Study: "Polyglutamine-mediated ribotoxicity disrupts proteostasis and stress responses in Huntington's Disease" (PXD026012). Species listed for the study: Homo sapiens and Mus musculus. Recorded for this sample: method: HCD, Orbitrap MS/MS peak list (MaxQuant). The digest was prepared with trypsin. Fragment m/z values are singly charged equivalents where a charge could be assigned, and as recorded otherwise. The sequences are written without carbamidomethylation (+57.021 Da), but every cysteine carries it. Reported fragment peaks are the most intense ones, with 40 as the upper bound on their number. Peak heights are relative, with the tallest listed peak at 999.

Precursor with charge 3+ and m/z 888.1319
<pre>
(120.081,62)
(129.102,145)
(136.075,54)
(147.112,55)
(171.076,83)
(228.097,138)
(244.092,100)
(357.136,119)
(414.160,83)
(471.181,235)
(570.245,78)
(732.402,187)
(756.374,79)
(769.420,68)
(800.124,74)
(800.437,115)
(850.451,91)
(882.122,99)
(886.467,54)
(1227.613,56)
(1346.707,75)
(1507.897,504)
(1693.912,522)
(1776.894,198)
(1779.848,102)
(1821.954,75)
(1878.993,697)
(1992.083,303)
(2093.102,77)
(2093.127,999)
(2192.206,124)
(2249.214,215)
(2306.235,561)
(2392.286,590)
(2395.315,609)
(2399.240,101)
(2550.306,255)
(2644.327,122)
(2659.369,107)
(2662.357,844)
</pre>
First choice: (ac)-AGGEGGVTLGQPHLSRQDLATLDVTK 0.90
PTMs: acetylation on the N-terminus
Calculated monoisotopic mass: 2661.3722 Da
Mass error: +0.6 ppm
Taxon: Mus musculus
Neutral mass: 2661.374 Da
Residues whose order the peaks leave open: A1-G2, G10-Q11, P12-T25
Fragment annotation:
- y(1), 147.112
- y(15), 1693.912
- y(17), 1878.993
- y(18), 1992.083
- y(19), 2093.127
- y(20), 2192.206
- y(21), 2249.214
- y(22), 2306.235
- b(2), 171.076
- b(3), 228.097
- b(4), 357.136
- b(5), 414.160
- b(6), 471.181
- b(7), 570.245
- y(1)-H2O, 129.102
- p-H2O 3+, 882.122
- p, 2662.357
- int(QD), 244.092